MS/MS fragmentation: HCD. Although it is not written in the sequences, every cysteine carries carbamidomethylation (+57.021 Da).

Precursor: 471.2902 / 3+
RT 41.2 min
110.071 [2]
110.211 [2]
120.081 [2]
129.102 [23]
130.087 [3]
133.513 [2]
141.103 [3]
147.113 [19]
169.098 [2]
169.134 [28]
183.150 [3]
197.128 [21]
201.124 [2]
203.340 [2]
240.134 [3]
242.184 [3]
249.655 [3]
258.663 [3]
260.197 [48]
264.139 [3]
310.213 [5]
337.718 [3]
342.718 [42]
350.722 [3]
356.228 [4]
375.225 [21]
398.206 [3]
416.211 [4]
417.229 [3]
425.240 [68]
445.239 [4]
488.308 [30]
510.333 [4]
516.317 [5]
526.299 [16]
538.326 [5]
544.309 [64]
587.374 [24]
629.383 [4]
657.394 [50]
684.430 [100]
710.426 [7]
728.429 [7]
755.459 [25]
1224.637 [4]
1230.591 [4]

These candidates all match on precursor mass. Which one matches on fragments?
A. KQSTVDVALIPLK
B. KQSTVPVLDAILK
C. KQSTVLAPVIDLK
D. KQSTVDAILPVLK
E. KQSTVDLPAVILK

KQSTVLAPVIDLK, listed as C. b and y ions matched: 4 for A, 4 for B, 12 for C, 4 for D and 4 for E.

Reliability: very high, 99%
Matched peaks:
| m/z | ion |
|---|---|
| 120.081 | b2-18^2 |
| 129.102 | y1-18 |
| 130.087 | y1-17 |
| 141.103 | int AP-28 |
| 147.113 | y1 |
| 169.098 | int AP |
| 169.134 | int PV-28 |
| 197.128 | int PV |
| 201.124 | int TV |
| 240.134 | b2-17 |
| 242.184 | y2-18 |
| 260.197 | y2 |
| 310.213 | int PVI |
| 342.718 | y6^2 |
| 375.225 | y3 |
| 416.211 | int QSTV |
| 425.240 | int PVID |
| 445.239 | b4 |
| 488.308 | y4 |
| 516.317 | a5 |
| 526.299 | b5-18 |
| 538.326 | int PVIDL |
| 544.309 | b5 |
| 587.374 | y5 |
| 657.394 | b6 |
| 684.430 | y6 |
| 710.426 | b7-18 |
| 728.429 | b7 |
| 755.459 | y7 |